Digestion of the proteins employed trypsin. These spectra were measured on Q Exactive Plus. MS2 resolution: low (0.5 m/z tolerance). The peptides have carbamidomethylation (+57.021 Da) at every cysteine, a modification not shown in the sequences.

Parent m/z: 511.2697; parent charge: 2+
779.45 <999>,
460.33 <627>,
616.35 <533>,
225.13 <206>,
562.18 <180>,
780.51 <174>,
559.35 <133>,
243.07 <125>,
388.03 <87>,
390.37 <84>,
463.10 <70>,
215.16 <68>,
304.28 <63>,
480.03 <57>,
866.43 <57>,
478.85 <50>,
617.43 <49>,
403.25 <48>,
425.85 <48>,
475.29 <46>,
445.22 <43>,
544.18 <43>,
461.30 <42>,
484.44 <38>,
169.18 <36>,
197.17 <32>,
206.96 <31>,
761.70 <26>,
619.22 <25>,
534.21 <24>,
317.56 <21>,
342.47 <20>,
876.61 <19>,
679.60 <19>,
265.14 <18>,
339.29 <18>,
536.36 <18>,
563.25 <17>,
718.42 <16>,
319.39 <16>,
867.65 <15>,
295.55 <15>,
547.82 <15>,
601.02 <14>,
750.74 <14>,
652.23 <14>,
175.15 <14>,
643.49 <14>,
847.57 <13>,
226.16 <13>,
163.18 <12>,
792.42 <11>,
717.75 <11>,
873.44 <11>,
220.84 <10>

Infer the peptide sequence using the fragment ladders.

The precursor is at m/z 511.2697, its charge is 2+, and its neutral mass is 1020.525 Da.

y ladder, starting at 19.018 for water plus a proton, read from the C-terminus:
y2 304.28: +285.26 = possibly E + R, or V + W
y3 403.25: +98.97 = V
y4 460.33: +57.08 = G
y5 559.35: +99.02 = V
y6 616.35: +57.00 = G
y7 779.45: +163.10 = Y
y8 866.43: +86.98 = S
Gap from the last y ion to MH+: 155.10 = residues left unassigned

b series, reading in from the N-terminus, initial value a proton (1.007):
b2 243.07: +242.06 = possibly E + L/I, or K/Q + N
b4 463.10: +220.03 = possibly G + Y
b5 562.18: +99.08 = V
b6 619.22: +57.04 = G
MH+ less water exceeds the last b ion by 384.30, corresponding to residues left unassigned

These steps get as far as [155.10]SYGVGV[285.26], leaving the gaps open.

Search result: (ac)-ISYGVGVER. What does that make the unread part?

Gap 155.10 -> (ac)-I (155.095)
Gap 285.26 -> ER (285.144)
Calculated mass 1020.524 Da; observed 1020.525 Da.

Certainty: 0.85
Fragment ions:
- a2, 215.16
- b2-H2O, 225.13
- b2, 243.07
- y2, 304.28
- b3-H2O, 388.03
- y7++, 390.37
- y3, 403.25
- b4-H2O, 445.22
- y4, 460.33
- y4 isotope, 461.30
- b4, 463.10
- a5, 534.21
- b5-H2O, 544.18
- y5, 559.35
- b5, 562.18
- b5 isotope, 563.25
- y6, 616.35
- y6 isotope, 617.43
- b6, 619.22
- y7, 779.45
- y7 isotope, 780.51
- y8, 866.43